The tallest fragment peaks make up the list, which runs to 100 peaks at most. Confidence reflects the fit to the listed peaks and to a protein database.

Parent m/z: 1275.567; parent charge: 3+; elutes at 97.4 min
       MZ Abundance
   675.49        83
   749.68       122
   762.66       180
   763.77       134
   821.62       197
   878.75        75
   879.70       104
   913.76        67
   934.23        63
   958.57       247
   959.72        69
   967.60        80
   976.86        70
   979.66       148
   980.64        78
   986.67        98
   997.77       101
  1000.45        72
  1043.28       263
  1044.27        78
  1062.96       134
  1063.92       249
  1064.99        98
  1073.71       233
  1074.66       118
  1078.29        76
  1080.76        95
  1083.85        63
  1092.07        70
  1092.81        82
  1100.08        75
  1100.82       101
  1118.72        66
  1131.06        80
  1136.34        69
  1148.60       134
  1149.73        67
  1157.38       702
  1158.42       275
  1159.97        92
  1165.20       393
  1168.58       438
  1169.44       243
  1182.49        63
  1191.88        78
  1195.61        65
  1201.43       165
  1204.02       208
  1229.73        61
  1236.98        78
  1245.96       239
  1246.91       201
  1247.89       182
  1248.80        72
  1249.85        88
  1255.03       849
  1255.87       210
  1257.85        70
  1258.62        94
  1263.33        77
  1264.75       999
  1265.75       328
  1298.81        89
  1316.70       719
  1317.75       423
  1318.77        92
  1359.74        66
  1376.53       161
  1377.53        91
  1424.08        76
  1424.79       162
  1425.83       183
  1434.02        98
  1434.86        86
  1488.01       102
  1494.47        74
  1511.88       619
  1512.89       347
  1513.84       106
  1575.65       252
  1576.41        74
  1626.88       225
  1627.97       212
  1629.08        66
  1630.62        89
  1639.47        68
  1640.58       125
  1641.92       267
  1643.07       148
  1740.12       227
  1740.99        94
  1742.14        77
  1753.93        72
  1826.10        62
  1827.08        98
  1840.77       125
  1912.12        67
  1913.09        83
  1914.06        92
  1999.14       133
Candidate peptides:
  SEDSKKPADDQ[Deamidated]DPIDALSGDLDSC[Carbamidomethyl]PSTTETSQNTAK (speculative, 25%)
  SEDSKKPADDQDPIDALSGDLDSC[Carbamidomethyl]PSTTETSQN[Deamidated]TAK (speculative, 5%)
Precursor neutral mass: 3823.679 Da
Fragment assignments, taking the likeliest candidate:
mz,ion
1264.75,y12+
1255.03,y24++
1157.38,b22++
1511.88,y14+
1512.89,y14+ isotope
1265.75,y12+ isotope
958.57,b9+
1073.71,b10+
1626.88,y15+
1627.97,y15+ isotope
1201.43,b23++
1424.79,y13+
979.66,y9+
1999.14,y19+
749.68,y7+
1074.66,b10+ isotope
1827.08,b17+
1080.76,y10+
1913.09,y18+ isotope
675.49,b6+
980.64,y9+ isotope
1424.08,b27++
1100.08,b21++
878.75,y8+
1753.93,b33++
959.72,b9+ isotope
1912.12,y18+

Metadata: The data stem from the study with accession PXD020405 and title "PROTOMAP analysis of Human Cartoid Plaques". organism=Homo sapiens. The sample: material: carotid atherosclerotic plaque tissue; clinical group: carotid atherosclerosis; method: SDS-PAGE in-gel tryptic digest, label-free LC-MS/MS; fraction: gel band 4. The proteins had been digested by trypsin. Acquired with CID fragmentation. Fragments were measured at unit resolution, so match them within 0.5 m/z.